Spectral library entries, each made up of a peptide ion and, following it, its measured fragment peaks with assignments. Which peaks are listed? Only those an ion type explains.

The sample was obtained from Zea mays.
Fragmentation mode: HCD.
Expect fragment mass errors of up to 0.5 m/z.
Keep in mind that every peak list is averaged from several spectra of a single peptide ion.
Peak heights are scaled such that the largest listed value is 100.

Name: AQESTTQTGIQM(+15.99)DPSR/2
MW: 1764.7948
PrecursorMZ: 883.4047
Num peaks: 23
175.14 15 y1
183.13 26 b2-NH3
200.17 56 b2
329.24 23 b3
359.25 100 y3
360.23 13 y3 iso1
474.29 19 y4
621.36 23 y5
749.41 43 y6
750.39 14 y6 iso1
919.53 59 y8
920.50 21 y8 iso1
1020.57 65 y9
1021.56 22 y9 iso1
1131.52 11 y10-NH3
1148.66 28 y10
1149.68 13 y10 iso1
1249.62 34 y11
1250.70 17 y11 iso1
1350.75 15 y12
1351.75 13 y12 iso1
1437.84 21 y13
1566.87 11 y14
Confidence in the match: very high, 99%

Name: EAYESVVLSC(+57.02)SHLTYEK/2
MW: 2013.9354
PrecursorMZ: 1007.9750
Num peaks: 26
135.98 98 imm. Y
201.18 31 b2
276.22 21 y2
346.21 21 b3-H2O
364.21 29 b3
439.37 18 y3
493.33 17 b4
540.34 30 y4
562.33 31 b5-H2O
653.43 28 y5
661.38 35 b6-H2O
679.33 18 b6
778.47 18 b7
877.57 27 y7
891.60 20 b8
1037.54 31 y8
1038.63 19 y8 iso1
1124.56 95 y9
1125.56 63 y9 iso1
1237.65 100 y10
1238.62 69 y10 iso1
1336.77 100 y11
1337.75 71 y11 iso1
1435.86 19 y12
1522.86 25 y13
1523.90 30 y13 iso1
Confidence in the match: very high, 99%

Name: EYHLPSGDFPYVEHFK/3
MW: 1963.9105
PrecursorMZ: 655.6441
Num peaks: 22
147.20 13 y1
414.28 16 y3-NH3
431.30 54 y3
460.29 52 y7^2
543.36 68 b4
544.37 16 b4 iso1
560.41 27 y4
561.39 9 y4 iso1
659.46 54 y5
660.44 18 y5 iso1
711.80 9 y12^2
822.52 75 y6
823.52 30 y6 iso1
881.48 22 b8-H2O
882.51 9 b8-H2O iso1
899.49 49 b8
900.46 18 b8 iso1
919.58 100 y7
920.57 43 y7 iso1
1028.54 9 b9-H2O
1046.53 28 b9
1047.53 13 b9 iso1
Confidence in the match: very high, 99%